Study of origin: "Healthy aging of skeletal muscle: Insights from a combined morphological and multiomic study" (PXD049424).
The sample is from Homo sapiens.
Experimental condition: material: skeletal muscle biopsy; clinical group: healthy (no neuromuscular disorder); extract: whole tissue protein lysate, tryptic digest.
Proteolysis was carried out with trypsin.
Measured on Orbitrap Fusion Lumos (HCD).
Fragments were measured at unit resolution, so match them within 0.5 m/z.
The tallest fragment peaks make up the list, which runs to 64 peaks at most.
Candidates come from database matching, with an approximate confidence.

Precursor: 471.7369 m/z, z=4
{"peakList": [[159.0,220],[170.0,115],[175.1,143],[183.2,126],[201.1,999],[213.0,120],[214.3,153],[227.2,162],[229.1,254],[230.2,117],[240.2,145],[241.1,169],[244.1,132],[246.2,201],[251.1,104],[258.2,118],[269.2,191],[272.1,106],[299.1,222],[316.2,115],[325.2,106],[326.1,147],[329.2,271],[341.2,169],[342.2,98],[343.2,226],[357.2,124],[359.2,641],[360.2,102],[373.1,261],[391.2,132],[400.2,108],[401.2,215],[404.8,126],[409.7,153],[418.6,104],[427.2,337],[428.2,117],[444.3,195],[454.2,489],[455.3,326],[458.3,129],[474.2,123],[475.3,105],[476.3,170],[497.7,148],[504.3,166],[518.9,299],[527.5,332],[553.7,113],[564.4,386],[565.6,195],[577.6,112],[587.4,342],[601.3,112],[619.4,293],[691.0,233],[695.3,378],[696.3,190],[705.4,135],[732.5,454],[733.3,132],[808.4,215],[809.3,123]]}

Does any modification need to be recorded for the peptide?
No, none to report.

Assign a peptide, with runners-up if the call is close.
DLFKDIVNMLMHHDR [99%]

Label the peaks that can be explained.
175.1 y1+, 201.1 a2+, 229.1 b2+, 427.2 y3+, 428.2 y3+ iso1, 504.3 b4+, 527.5 y8++, 564.4 y4+, 601.3 b5-H2O+, 619.4 b5+, 691.0 y11++, 695.3 y5+, 696.3 y5+ iso1, 732.5 b6+, 733.3 b6+ iso1, 808.4 y6+, 809.3 y6+ iso1

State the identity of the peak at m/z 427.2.
m/z 427.2 is assigned as y3+, that is, the last 3 residues (HDR), charge 1+.